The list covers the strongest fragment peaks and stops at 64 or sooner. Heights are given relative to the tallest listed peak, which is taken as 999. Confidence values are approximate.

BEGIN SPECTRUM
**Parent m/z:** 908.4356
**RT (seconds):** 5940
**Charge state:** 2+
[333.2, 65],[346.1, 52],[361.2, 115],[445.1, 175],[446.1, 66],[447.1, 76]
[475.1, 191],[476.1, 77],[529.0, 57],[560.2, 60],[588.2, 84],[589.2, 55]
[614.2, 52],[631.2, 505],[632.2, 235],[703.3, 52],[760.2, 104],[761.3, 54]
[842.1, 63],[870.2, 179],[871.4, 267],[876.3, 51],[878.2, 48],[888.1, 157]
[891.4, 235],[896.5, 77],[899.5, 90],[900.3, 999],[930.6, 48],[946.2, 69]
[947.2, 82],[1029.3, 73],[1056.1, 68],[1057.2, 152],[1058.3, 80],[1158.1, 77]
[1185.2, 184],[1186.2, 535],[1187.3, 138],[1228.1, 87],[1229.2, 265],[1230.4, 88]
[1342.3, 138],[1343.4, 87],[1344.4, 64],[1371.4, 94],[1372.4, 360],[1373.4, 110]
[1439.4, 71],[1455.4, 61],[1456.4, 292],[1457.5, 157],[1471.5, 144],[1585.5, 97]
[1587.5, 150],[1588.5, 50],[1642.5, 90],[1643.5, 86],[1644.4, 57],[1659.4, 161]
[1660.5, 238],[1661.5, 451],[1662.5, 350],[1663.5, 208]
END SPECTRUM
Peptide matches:
1. (tmt)-MNINGQ(-nh3)WEGEVNGR (prob. 45%)
2. (tmt)-MNIN(-nh3)GQWEGEVNGR (prob. 30%)
Localization is not certain.
Measured neutral mass: 1814.857 Da
Peaks accounted for, assuming the first: y3 at 346.1 | y4 at 445.1 | y6 at 631.2 | y7 at 760.2 | y8 at 946.2 | y9 at 1057.2 | y9^2+ at 529.0 | y11 at 1228.1 | y13 at 1455.4 | b1 at 361.2 | b2 at 475.1 | b3 at 588.2 | b6 at 870.2 | b7 at 1056.1 | b8 at 1185.2 | b10 at 1371.4 | y6-NH3 at 614.2 | a1 at 333.2 | a2 at 447.1 | a3 at 560.2 | a6 at 842.1 | parent-H2O^2+ at 899.5 | parent-NH3^2+ at 900.3 | y4 13C at 446.1 | b2 13C at 476.1 | y6 13C at 632.2 | y7 13C at 761.3 | y9 13C at 1058.3

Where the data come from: The specimen is from Homo sapiens. Recorded for this sample: strain: WM3918; material: melanoma cells; genotype: CRKL overexpression; extract: anti-V5 immunoprecipitation; multiplexed groups: V5-tagged CRKL bait (6 replicates) and untagged CRKL control (5 replicates). Digest: trypsin. The fragmentation method was CID, and the measurements were made on Orbitrap Fusion Lumos. MS2 resolution: low (0.5 m/z tolerance).